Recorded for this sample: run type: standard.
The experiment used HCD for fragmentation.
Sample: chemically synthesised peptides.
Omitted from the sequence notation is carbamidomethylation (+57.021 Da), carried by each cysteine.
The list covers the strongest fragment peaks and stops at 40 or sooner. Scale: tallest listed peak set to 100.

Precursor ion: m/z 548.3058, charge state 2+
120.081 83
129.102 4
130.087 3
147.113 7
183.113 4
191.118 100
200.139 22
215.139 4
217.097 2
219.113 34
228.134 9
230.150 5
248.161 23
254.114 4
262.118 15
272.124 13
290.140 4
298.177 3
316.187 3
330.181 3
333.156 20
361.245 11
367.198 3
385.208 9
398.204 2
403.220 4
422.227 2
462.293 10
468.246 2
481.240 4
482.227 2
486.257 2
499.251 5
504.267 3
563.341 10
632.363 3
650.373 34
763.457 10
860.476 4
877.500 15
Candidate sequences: {"AFNISTTLTK": "99%"}
Modified residues: none
Elemental formula: C49H82N12O16
Precursor neutral mass: 1094.597 Da
Order not shown by the fragments: A1-F2
Annotation: a(2) at 191.118, immonium F at 120.081, y(6) at 650.373, b(2) at 219.113, y(2) at 248.161, int NI-CO at 200.139, b(3) at 333.156, y(8) at 877.500, int FN at 262.118, y(3) at 361.245, y(7) at 763.457, y(4) at 462.293, y(5) at 563.341, int NI at 228.134, y(1) at 147.113, y(2)-H2O at 230.150, y(8)-NH3 at 860.476, y(1)-H2O at 129.102, int ISTT at 403.220, int TL at 215.139, int TTL-H2O at 298.177, y(6)-H2O at 632.363, int TTL at 316.187, y(1)-NH3 at 130.087